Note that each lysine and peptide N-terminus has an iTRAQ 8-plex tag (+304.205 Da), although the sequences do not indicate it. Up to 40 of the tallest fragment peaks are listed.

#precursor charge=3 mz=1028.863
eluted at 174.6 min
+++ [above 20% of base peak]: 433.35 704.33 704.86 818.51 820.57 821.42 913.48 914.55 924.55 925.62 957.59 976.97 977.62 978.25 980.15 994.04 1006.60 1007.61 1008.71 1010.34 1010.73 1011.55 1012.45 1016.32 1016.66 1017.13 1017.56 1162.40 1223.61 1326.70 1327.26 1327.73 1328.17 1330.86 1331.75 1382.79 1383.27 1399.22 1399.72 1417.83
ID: QPDFMDALQGFLSPLNPAHQLGN[+0.9840]LR (uncertain); alternatively QPDFMDALQGFLSPLNPAHQ[+0.9840]LGNLR (outside chance)
These differ only in where the modification sits.
Fragment assignments, assuming the first: 433.35 [b1], 704.33 [b10^2+], 1006.60 [y9], 1007.61 [y9 isotope], 1326.70 [y24^2+], 1330.86 [y12], 1399.22 [b23^2+], 1417.83 [y13]

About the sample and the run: organism=Mus musculus. Sample conditions: strain: Ht22; material: cells; extract: PI3K p85 immunoprecipitate; mixed channels: astrocyte conditioned media x3, cell-free media x3, blocking-peptide negative control. Proteolysis: trypsin. How were the spectra acquired? On Orbitrap Fusion, using CID. MS2 resolution: low (0.5 m/z tolerance).